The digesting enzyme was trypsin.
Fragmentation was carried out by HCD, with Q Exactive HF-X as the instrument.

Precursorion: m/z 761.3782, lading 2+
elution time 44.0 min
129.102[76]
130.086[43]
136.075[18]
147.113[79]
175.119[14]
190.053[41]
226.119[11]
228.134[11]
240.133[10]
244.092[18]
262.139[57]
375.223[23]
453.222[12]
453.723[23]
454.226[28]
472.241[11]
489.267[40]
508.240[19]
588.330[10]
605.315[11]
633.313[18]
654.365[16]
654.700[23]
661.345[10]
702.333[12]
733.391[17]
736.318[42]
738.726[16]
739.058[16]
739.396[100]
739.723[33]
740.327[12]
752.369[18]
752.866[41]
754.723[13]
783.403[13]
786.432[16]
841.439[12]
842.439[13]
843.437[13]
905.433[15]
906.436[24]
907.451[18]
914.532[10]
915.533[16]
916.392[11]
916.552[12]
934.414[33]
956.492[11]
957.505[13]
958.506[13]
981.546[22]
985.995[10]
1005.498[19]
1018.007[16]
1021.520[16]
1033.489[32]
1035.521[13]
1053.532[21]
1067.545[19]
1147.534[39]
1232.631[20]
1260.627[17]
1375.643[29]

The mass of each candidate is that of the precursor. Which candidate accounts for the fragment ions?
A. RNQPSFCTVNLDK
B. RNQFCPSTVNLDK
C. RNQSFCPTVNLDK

Answer: C
How many b and y ions does each candidate match? 10 for A, 10 for B and 13 for C.

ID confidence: 0.99
What each peak is: 129.102 -> y1-H2O, 130.086 -> y1-NH3, 147.113 -> y1, 262.139 -> y2, 375.223 -> y3, 472.241 -> y4-NH3, 489.267 -> y4, 508.240 -> b9-H2O++, 588.330 -> y5, 605.315 -> a5, 633.313 -> b5, 736.318 -> b6, 752.369 -> prec-H2O++, 752.866 -> prec-NH3++, 786.432 -> y7, 934.414 -> b8, 1005.498 -> a9, 1033.489 -> b9, 1147.534 -> b10, 1260.627 -> b11, 1375.643 -> b12